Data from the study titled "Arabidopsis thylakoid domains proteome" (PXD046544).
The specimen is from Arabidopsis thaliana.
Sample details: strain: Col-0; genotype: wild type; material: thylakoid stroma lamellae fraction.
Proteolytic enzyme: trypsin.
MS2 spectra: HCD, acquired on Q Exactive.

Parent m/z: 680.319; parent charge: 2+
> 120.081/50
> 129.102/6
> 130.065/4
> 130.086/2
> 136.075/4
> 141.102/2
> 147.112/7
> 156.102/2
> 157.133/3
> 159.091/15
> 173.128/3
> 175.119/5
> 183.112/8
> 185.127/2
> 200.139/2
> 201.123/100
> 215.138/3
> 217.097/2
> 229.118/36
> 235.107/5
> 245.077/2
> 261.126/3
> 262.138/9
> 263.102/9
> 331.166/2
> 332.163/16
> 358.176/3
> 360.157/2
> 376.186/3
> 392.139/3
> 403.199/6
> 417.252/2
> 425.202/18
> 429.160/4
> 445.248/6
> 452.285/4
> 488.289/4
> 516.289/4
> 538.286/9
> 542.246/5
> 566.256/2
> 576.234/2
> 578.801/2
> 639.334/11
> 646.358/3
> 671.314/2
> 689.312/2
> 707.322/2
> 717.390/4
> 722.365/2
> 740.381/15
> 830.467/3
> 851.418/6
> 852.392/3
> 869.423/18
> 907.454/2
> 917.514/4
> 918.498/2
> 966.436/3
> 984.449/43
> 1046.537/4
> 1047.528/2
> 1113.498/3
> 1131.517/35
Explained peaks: 147.112 y1, 262.138 y2, 425.202 y3, 538.286 y4, 639.334 y5, 740.381 y6, 869.423 y7, 984.449 y8, 1131.517 y9, 566.256 y9++, 229.118 b2, 376.186 b3, 129.102 y1-H2O, 130.086 y1-NH3, 722.365 y6-H2O, 851.418 y7-H2O, 852.392 y7-NH3, 966.436 y8-H2O, 1113.498 y9-H2O, 358.176 b3-H2O, 201.123 a2, 671.314 precursor-H2O++, 215.138 internal-TL, 235.107 internal-FD-CO, 245.077 internal-DE, 263.102 internal-FD, 120.081 immonium F, 136.075 immonium Y
Interpretation: DLFDETTLYDK
ID confidence: 99%
Calculated monoisotopic mass: 1358.6242 Da | Intensity explained: 74% | Bonds covered: 9 of 10 | Observed mass: 1358.623 Da